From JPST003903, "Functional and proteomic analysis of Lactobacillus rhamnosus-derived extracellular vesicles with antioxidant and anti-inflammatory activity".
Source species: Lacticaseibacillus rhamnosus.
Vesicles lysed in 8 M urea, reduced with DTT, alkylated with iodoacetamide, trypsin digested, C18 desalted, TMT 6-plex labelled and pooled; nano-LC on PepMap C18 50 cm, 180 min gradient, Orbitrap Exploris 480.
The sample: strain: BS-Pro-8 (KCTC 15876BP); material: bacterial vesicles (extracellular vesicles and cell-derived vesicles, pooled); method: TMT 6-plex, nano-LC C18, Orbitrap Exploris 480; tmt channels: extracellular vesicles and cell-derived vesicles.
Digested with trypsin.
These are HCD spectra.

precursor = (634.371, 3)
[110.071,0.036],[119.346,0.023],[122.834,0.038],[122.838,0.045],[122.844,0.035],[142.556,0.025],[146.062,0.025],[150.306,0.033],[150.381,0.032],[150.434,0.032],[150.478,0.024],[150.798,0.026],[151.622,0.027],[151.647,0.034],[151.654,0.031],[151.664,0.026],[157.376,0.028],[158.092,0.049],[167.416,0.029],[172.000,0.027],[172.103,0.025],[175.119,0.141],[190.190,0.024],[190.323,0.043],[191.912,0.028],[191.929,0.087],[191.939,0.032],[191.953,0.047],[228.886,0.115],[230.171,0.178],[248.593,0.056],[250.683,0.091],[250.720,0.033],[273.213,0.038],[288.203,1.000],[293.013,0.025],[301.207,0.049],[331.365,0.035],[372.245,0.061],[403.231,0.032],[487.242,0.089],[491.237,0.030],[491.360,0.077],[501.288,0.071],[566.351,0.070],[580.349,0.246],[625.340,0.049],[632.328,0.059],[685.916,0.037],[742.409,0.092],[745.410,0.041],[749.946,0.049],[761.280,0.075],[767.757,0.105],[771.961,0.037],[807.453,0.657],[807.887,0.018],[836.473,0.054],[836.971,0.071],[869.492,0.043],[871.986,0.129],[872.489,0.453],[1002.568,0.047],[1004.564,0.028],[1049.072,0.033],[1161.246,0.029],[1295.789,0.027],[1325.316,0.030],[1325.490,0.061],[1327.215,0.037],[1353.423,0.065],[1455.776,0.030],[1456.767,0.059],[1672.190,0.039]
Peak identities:
y_1-NH3 158.09
y_1 175.12
intact tag 230.17
a_1 273.21
y_2 288.20
b_1 301.21
b_2 372.25
y_3 403.23
b_3 501.29
b_7(2+) 580.35
b_4 632.33
y_6 742.41
b_5 745.41
b_10(2+) 749.95
b_11(2+) 807.45
Ranking:
#1 (tmt)-AAEMLGK(tmt)PLEDLR (confidence 99%)
Mods: a TMT 6/10/11-plex tag on the N-terminus and a TMT 6/10/11-plex tag on K7 | Calculated mass: 1900.0858 Da | Explained intensity: 48% | Bonds covered: 9 of 12 | Protein match: Acetate kinase (ackA, A0AAP8J1A5) | Residues: 190-202 | Measured neutral mass: 1900.091 Da | Stretches of unproven order: G6-K7, P8-E10